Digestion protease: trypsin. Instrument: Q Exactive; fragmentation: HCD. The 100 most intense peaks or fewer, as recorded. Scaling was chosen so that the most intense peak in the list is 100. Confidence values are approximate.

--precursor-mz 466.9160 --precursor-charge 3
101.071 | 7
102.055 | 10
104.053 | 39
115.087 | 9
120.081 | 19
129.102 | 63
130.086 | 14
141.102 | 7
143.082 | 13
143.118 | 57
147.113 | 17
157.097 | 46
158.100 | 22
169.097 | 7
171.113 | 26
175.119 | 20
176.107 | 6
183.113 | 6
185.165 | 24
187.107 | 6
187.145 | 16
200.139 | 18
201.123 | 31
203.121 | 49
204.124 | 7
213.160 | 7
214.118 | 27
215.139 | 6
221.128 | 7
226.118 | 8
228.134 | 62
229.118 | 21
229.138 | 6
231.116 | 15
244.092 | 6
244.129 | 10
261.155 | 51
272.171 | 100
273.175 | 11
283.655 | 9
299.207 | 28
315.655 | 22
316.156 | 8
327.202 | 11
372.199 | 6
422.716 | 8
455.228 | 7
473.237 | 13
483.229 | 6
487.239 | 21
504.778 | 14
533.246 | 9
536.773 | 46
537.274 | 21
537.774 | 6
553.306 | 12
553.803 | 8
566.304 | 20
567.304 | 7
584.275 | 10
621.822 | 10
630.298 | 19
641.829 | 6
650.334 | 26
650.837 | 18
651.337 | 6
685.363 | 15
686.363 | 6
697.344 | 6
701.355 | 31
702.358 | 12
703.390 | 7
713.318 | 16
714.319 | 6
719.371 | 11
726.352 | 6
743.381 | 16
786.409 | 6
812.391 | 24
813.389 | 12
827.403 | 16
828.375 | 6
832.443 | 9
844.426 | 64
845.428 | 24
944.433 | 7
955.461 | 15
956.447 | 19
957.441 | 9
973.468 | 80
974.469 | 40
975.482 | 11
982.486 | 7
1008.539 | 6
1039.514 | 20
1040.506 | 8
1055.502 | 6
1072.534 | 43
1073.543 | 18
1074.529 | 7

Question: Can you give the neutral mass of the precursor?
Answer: The m/z less the proton mass (1.00728), all multiplied by 3, is 1397.726 Da.

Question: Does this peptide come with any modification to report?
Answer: None to report.

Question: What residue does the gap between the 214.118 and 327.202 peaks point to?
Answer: The residue matching the gap of 113.084 is leucine or isoleucine (L/I), residue mass 113.084.

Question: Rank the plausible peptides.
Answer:
1) VGGIVETNRPDNK (prob. 99%)

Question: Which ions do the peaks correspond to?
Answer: 102.055 (imm E), 129.102 (a2), 130.086 (y1-NH3), 147.113 (y1), 157.097 (b2), 214.118 (b3), 228.134 (internal GGI), 229.138 (internal GGI M+1), 244.129 (y2-NH3), 261.155 (y2), 299.207 (a4), 327.202 (b4), 372.199 (internal TNR), 422.716 (y7^2+), 455.228 (y4-H2O), 473.237 (y4), 483.229 (internal NRPD), 487.239 (y8^2+), 536.773 (y9^2+), 537.274 (y9^2+ M+1), 537.774 (y9^2+ M+2), 621.822 (y11^2+), 650.334 (y12^2+), 650.837 (y12^2+ M+1), 651.337 (y12^2+ M+2), 726.352 (y6-NH3), 743.381 (y6), 827.403 (y7-NH3), 844.426 (y7), 845.428 (y7 M+1), 955.461 (y8-H2O), 956.447 (y8-NH3), 973.468 (y8), 974.469 (y8 M+1), 1055.502 (y9-NH3), 1072.534 (y9), 1073.543 (y9 M+1)

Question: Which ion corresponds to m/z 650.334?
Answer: The ion at m/z 650.334 is y12^2+, corresponding to the last 12 residues (GGIVETNRPDNK), charge 2+.

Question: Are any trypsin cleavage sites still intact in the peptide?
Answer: No missed cleavages.

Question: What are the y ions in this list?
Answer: y1, y2, y4, y6, y7, y8, y9, y11 and y12.

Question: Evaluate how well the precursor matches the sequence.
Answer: Taking 466.9160 as the calculated m/z, the error equals -0.1 ppm.